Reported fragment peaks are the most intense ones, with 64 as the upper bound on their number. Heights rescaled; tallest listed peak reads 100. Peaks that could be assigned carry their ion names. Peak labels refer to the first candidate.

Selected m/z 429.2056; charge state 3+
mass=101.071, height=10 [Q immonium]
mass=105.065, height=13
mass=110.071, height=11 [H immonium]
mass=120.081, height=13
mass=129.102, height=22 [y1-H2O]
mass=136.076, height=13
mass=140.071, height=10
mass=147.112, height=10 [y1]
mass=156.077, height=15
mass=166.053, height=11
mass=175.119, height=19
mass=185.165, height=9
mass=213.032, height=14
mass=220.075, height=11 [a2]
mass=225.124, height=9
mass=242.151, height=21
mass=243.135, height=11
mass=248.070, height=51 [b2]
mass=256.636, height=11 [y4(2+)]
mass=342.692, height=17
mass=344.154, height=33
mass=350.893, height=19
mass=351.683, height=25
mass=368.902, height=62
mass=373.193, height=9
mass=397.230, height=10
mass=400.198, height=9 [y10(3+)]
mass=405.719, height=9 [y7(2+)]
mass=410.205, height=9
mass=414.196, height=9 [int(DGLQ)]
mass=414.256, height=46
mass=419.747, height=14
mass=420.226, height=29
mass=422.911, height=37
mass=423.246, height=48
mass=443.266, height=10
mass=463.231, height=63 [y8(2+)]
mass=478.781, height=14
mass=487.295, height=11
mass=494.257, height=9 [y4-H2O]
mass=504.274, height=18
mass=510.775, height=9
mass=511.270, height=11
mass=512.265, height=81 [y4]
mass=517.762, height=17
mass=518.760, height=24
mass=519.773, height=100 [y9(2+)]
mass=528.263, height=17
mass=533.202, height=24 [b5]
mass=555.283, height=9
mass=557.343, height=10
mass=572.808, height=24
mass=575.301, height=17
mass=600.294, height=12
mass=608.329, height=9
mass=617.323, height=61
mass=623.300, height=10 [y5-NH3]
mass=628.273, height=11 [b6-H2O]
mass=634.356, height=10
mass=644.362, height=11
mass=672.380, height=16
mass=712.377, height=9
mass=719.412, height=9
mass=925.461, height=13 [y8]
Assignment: SC[Carbamidomethyl]IDGLQPMHK (confident, 99%)
Calculated mass: 1284.5955 Da
Precursor mass error: -0.4 ppm
Explained intensity: 35%
Observed mass: 1284.595 Da

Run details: Sample conditions: run type: standard. Fragmentation method: HCD. Source: synthetic peptides.